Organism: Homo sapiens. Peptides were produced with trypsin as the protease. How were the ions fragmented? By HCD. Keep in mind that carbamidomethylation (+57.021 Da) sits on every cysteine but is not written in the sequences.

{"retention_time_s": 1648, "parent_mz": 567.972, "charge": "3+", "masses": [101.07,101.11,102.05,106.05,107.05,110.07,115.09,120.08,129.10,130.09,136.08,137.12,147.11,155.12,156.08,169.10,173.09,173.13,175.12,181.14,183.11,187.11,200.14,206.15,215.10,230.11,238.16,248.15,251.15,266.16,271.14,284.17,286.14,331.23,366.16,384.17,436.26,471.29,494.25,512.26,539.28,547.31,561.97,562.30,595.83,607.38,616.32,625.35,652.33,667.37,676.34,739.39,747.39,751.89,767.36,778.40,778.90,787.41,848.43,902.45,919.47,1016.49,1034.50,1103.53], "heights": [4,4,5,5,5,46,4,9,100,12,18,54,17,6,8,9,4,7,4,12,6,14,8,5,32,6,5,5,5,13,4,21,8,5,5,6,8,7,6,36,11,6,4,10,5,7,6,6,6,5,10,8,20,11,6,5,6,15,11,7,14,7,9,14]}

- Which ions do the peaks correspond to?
  y1 (147.11), y2 (284.17), y4 (512.26), y5 (625.35), y6 (739.39), y7 (902.45), y8 (1016.49), y9 (1103.53), y10 2+ (616.32), y13 2+ (751.89), y14 2+ (787.41), b2 (200.14), b5 (471.29), b10 2+ (539.28), b11 2+ (595.83), b14 2+ (778.40), y1-H2O (129.10), y1-NH3 (130.09), y2-H2O (266.16), y4-H2O (494.25), y14-NH3 2+ (778.90), b2-NH3 (183.11), a1 (101.11), prec-H2O 3+ (561.97), prec-NH3 3+ (562.30), internal-AAS (230.11), internal-PMH (366.16), H immonium (110.07), Y immonium (136.08)

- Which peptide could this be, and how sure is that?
  KAASLKSNYNLPMHK - 0.99